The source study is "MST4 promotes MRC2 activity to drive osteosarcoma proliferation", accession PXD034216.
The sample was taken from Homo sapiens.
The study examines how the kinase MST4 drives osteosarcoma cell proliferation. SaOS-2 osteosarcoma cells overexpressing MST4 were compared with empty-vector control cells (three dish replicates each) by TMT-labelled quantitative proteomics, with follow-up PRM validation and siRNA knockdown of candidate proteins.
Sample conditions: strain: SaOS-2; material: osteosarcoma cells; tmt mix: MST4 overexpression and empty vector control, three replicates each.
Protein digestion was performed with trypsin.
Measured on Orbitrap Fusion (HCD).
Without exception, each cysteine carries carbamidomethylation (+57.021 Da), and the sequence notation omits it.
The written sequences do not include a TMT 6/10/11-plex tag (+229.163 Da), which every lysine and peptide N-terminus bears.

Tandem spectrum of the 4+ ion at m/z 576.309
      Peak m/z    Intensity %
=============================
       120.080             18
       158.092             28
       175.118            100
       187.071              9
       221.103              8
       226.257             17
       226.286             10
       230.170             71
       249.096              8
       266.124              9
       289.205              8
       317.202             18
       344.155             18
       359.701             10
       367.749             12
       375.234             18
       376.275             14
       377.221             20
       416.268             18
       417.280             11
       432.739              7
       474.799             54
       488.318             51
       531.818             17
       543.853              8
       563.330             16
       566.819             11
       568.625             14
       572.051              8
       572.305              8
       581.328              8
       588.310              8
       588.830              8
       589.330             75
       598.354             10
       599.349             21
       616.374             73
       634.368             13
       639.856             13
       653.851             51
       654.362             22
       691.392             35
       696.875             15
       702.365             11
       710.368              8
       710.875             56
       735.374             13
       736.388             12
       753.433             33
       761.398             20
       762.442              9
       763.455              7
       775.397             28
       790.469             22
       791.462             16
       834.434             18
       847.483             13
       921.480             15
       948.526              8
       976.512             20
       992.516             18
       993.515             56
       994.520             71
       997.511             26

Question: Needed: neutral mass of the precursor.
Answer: Take the m/z, subtract 1.00728, multiply what remains by 4, and you get 2301.207 Da.

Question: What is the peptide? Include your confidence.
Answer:
1. FKVDNDENEHQLSLR - 0.99

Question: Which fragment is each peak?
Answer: 175.118 [y1]; 375.234 [y3]; 488.318 [y4]; 616.374 [y5]; 753.433 [y6]; 377.221 [y6++]; 367.749 [b2++]; 417.280 [b3++]; 474.799 [b4++]; 531.818 [b5++]; 589.330 [b6++]; 653.851 [b7++]; 710.875 [b8++]; 775.397 [b9++]; 158.092 [y1-NH3]; 599.349 [y5-NH3]; 432.739 [y7-H2O++]; 702.365 [b8-NH3++]; 572.051 [precursor-NH3++++]; 266.124 [int HQ]; 120.080 [immonium F]; 230.170 [cleaved tag]; 572.305 [precursor-NH3++++ isotope]

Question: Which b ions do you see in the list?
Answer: b2, b3, b4, b5, b6, b7, b8 and b9.

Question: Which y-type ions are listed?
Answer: y1, y3, y4, y5 and y6.

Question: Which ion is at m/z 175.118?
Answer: m/z 175.118 is labelled y1, which refers to the last residue (R), charge 1+.